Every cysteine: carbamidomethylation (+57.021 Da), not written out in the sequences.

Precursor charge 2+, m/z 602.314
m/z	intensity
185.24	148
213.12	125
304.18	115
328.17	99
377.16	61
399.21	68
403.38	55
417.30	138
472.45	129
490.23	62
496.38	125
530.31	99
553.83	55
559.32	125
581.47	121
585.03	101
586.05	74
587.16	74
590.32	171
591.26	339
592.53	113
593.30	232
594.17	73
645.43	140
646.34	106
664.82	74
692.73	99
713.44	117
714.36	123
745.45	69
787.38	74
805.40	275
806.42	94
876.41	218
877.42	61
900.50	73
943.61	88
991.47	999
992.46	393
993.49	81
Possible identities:
1) LVDACDLIER (prob. 0.99)
Modified residues: only the fixed ones; Molecular formula: C50H86N14O18S; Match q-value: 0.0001; Residues whose order the peaks leave open: L1-V2, E9-R10
Fragment ions:
| m/z | ion |
|---|---|
| 185.24 | a(2) |
| 213.12 | b(2) |
| 304.18 | y(2) |
| 328.17 | b(3) |
| 403.38 | y(6)++ |
| 417.30 | y(3) |
| 496.38 | y(8)++ |
| 530.31 | y(4) |
| 559.32 | b(5) |
| 593.30 | precursor-H2O++ |
| 645.43 | y(5) |
| 805.40 | y(6) |
| 806.42 | y(6) M+1 |
| 876.41 | y(7) |
| 877.42 | y(7) M+1 |
| 900.50 | b(8) |
| 991.47 | y(8) |
| 992.46 | y(8) M+1 |

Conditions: Cells washed in phosphate buffer, sonicated, proteins precipitated with 2D Clean-Up kit, resuspended in urea buffer; label-free LC-MS/MS on Orbitrap Fusion. Conditions of this sample: organism: Azotobacter chroococcum; strain: NCIMB 8003; material: cells. The protein sample was treated with trypsin for digestion. Mass spectrometer: Orbitrap Fusion. Fragmentation method: CID. Low-resolution MS/MS; allow 0.5 m/z on fragment masses.